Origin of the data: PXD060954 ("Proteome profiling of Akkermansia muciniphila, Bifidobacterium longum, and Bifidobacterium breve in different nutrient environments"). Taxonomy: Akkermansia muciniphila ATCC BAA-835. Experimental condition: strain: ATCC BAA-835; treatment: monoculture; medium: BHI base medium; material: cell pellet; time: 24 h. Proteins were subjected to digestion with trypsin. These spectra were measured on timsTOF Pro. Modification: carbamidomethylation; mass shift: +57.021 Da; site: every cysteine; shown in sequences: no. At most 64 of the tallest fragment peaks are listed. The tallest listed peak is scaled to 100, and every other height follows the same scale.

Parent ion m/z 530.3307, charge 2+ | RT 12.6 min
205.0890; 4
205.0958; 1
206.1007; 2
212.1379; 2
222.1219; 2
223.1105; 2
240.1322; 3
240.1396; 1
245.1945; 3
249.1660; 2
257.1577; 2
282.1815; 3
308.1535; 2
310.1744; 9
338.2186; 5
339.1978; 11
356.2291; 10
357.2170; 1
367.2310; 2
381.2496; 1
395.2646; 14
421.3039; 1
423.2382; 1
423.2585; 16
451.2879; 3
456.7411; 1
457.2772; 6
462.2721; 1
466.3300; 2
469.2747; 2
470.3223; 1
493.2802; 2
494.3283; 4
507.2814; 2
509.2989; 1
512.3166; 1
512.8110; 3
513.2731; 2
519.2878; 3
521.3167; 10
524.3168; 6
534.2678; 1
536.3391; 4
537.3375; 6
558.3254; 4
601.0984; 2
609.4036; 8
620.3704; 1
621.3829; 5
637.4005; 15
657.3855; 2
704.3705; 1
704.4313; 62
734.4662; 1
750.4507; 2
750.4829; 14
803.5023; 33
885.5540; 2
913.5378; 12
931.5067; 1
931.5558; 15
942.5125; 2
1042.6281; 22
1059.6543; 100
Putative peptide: KQVPAILYK
ID confidence: 0.99
Elemental formula: C51H86N12O12
Error: -1.9 ppm
Matched intensity: 76%
Backbone bonds with an ion: 7 of 8
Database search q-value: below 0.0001
Precursor neutral mass: 1058.647 Da
What each peak is:
  310.1744 y2
  423.2585 y3
  536.3391 y4
  704.4313 y6
  803.5023 y7
  931.5558 y8
  257.1577 b2
  356.2291 b3
  524.3168 b5
  637.4005 b6
  750.4829 b7
  913.5378 b8
  457.2772 b8++
  240.1322 b2-NH3
  338.2186 b3-H2O
  339.1978 b3-NH3
  620.3704 b6-NH3
  367.2310 b7-NH3++
  609.4036 a6
  885.5540 a8
  1059.6543 p
  282.1815 int(PAI)
  381.2496 int(VPAI)
  395.2646 int(PAIL)
  558.3254 int(PAILY)